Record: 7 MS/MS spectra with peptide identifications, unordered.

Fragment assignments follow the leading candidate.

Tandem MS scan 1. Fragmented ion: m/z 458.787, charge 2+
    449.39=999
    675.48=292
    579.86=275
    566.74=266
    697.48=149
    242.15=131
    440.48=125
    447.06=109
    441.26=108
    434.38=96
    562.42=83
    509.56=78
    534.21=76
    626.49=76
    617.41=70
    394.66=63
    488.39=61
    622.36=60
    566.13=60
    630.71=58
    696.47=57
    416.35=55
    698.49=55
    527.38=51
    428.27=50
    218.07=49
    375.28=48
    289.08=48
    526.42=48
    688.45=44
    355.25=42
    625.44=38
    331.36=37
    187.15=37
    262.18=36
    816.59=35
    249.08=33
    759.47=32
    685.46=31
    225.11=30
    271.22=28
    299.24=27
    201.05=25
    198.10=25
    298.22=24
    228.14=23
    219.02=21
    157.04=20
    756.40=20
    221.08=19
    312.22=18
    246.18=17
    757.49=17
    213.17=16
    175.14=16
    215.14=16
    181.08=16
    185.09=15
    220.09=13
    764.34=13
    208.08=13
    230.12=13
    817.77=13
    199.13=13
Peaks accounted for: {"225.11": "b2-NH3", "242.15": "b2", "355.25": "b3", "434.38": "y4", "449.39": "parent-H2O²⁺", "562.42": "y5", "675.48": "y6"}
Candidates, best first:
- IQLQGPVR[+6.0201], 95%
Matched intensity: 37%
Protein's organism: Homo sapiens

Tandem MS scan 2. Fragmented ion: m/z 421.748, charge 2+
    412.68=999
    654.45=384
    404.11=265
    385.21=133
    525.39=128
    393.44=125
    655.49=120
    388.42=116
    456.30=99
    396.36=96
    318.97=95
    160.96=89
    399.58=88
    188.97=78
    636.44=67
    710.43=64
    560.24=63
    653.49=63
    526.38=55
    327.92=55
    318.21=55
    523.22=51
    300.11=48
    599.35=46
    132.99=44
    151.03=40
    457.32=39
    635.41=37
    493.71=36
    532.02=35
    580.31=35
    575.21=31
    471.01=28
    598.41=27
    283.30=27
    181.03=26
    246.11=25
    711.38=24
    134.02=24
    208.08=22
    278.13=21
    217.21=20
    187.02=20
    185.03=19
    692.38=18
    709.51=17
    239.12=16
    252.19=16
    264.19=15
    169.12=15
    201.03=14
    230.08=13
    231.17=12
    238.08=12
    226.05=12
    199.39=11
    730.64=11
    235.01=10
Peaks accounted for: {"151.03": "y1", "160.96": "a2", "188.97": "b2", "283.30": "y2", "300.11": "b3-H2O", "318.21": "b3", "318.97": "y5-H2O²⁺", "393.44": "y6²⁺", "396.36": "y3", "412.68": "parent-H2O²⁺", "525.39": "y4", "526.38": "y4 M+1", "560.24": "b5", "636.44": "y5-H2O", "654.45": "y5", "655.49": "y5 M+1", "692.38": "b6"}
Candidates, best first:
- GMEELK[+4.0251]K[+4.0251], 99%
Matched intensity: 60%
Protein's organism: Homo sapiens

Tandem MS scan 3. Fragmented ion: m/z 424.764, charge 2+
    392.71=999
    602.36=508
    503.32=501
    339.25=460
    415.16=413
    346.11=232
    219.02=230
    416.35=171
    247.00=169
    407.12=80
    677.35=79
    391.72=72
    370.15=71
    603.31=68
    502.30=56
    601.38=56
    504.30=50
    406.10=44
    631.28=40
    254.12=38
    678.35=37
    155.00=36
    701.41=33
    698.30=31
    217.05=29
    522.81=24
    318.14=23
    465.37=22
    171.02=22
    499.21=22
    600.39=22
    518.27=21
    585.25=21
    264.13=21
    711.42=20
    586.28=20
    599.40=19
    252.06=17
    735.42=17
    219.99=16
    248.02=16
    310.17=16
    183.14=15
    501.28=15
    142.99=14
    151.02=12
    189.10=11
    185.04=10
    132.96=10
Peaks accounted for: {"219.02": "a2", "247.00": "b2", "264.13": "y2", "346.11": "b3", "503.32": "y5", "504.30": "y5 M+1", "585.25": "b6", "602.36": "y6", "603.31": "y6 M+1", "698.30": "b7", "701.41": "y7"}
Candidates, best first:
- M[+15.9949]VVPAALK[+4.0251], 99%
Matched intensity: 38%

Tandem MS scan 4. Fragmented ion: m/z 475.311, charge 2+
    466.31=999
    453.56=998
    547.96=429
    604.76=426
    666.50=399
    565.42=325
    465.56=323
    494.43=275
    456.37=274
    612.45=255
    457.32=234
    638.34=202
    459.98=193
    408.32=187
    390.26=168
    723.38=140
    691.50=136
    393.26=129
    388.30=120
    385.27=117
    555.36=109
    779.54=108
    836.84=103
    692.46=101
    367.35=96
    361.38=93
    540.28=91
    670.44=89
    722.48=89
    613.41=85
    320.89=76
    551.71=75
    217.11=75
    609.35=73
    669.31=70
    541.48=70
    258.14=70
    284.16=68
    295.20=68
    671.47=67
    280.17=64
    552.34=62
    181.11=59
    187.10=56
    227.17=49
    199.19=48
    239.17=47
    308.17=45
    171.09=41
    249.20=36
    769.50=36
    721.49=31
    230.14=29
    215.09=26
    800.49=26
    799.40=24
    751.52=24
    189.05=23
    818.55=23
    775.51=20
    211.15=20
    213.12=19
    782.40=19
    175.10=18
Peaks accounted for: {"171.09": "b2", "181.11": "y1", "280.17": "y2", "284.16": "b3", "367.35": "b4-H2O", "385.27": "b4", "390.26": "y7²⁺", "393.26": "y3", "456.37": "b5", "466.31": "parent-H2O²⁺", "494.43": "y4", "565.42": "y5", "666.50": "y6", "670.44": "b7", "751.52": "b8-H2O", "769.50": "b8", "779.54": "y7", "818.55": "y8-H2O"}
Candidates, best first:
- LGLTATLVR[+6.0201], 99%
Matched intensity: 37%
Protein's organism: Homo sapiens

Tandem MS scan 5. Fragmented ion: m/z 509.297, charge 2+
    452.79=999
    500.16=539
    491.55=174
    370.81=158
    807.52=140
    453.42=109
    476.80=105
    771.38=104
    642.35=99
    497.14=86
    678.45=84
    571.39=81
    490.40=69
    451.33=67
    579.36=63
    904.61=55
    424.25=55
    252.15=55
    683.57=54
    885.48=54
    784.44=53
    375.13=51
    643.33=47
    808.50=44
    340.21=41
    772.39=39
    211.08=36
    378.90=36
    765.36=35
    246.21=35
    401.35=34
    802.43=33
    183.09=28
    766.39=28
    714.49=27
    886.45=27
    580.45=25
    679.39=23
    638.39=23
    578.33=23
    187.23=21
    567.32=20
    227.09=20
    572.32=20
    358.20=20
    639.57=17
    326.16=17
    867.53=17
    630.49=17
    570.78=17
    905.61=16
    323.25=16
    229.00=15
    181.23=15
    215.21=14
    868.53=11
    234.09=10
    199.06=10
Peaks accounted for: {"183.09": "a2", "211.08": "b2", "252.15": "y2", "323.25": "y3", "340.21": "b3", "451.33": "y4", "452.79": "y8²⁺", "500.16": "parent-H2O²⁺", "567.32": "b5", "579.36": "y5", "580.45": "y5 M+1", "678.45": "y6", "679.39": "y6 M+1", "766.39": "b7", "807.52": "y7", "808.50": "y7 M+1", "867.53": "b8", "868.53": "b8 M+1", "904.61": "y8", "905.61": "y8 M+1"}
Candidates, best first:
- LPEVQQATK[+4.0251], 99%
Matched intensity: 56%
Protein's organism: Homo sapiens

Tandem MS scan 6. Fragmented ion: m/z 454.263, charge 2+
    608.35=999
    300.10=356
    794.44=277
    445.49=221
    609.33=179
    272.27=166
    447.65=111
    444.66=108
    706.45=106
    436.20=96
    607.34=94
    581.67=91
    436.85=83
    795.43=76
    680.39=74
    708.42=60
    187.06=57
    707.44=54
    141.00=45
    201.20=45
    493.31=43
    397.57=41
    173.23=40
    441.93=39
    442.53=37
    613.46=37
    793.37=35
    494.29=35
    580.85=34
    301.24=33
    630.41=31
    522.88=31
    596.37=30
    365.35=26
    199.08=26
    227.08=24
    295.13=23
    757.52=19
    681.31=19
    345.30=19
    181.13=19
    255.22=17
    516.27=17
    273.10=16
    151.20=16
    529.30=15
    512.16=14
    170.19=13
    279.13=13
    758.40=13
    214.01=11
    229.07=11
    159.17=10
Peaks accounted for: {"272.27": "a2", "300.10": "b2", "445.49": "parent-H2O²⁺", "493.31": "y4", "608.35": "y5", "609.33": "y5 M+1", "794.44": "y6", "795.43": "y6 M+1"}
Candidates, best first:
- IWDTLQK[+4.0251], 99%
Matched intensity: 56%
Protein's organism: Homo sapiens

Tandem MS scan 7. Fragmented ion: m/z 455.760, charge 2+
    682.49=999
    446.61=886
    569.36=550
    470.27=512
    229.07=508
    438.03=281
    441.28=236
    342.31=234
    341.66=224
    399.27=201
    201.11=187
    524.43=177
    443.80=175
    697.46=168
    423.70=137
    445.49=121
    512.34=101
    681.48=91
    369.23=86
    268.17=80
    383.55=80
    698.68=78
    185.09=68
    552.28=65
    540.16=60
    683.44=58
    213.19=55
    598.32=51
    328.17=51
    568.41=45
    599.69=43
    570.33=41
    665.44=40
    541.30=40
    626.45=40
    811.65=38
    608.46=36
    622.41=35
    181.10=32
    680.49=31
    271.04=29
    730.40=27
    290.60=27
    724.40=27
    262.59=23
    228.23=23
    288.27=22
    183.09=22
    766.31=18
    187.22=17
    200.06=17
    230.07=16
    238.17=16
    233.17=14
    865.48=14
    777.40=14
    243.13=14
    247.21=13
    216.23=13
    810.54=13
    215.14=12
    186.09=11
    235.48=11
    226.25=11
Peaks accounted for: {"181.10": "y1", "201.11": "a2", "229.07": "b2", "328.17": "y2", "341.66": "y6²⁺", "342.31": "b3", "399.27": "y3", "441.28": "b4", "446.61": "parent-H2O²⁺", "470.27": "y4", "512.34": "b5", "552.28": "y5-NH3", "569.36": "y5", "570.33": "y5 M+1", "665.44": "y6-NH3", "682.49": "y6", "683.44": "y6 M+1", "730.40": "b7"}
Candidates, best first:
- VEIVAAM[+15.9949]R[+6.0201], 99%
Matched intensity: 67%
Protein's organism: Homo sapiens

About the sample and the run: In terms of species, the sample is from Homo sapiens. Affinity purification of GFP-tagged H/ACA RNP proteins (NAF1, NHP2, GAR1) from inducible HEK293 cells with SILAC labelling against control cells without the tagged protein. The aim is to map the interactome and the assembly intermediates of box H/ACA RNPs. The sample: strain: Flp-In T-REx 293; material: cells; time: 3 h induction. The proteins underwent trypsin digestion. Analysis was carried out on LTQ Orbitrap Elite. Fragment tolerance: 0.5 m/z.